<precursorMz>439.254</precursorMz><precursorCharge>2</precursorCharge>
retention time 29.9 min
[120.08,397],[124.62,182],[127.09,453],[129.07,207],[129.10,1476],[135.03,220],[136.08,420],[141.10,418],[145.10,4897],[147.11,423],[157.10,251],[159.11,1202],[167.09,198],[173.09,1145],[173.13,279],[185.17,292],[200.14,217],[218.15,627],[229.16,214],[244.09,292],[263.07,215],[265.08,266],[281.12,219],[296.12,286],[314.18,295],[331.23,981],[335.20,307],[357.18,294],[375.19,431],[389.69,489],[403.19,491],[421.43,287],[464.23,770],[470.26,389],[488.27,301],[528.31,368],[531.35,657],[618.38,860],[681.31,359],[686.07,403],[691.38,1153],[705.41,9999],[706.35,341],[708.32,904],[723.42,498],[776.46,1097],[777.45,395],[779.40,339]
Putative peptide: TASSSILAK
P(correct): 99%
Mods: none | Matched intensity: 61% | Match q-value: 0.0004 | Source protein: MFS-type transporter SLC18B1 (SLC18B1, Q6NT16) | Residues: 149-157 | Taxon: Homo sapiens | Measured neutral mass: 876.493 Da
Ions assigned:
147.11,y(1)
218.15,y(2)
331.23,y(3)
531.35,y(5)
618.38,y(6)
705.41,y(7)
776.46,y(8)
173.09,b(2)
129.10,y(1)-H2O
200.14,y(2)-H2O
145.10,a(2)
375.19,internal SSSI

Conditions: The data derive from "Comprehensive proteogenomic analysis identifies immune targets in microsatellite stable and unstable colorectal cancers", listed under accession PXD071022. The analysed material came from Homo sapiens. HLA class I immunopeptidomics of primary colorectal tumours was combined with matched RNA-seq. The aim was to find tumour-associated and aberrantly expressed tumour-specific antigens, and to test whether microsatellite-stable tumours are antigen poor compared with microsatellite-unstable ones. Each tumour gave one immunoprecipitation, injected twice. Peptides analyzed as is, no protease digest. Which instrument? Orbitrap Ascend.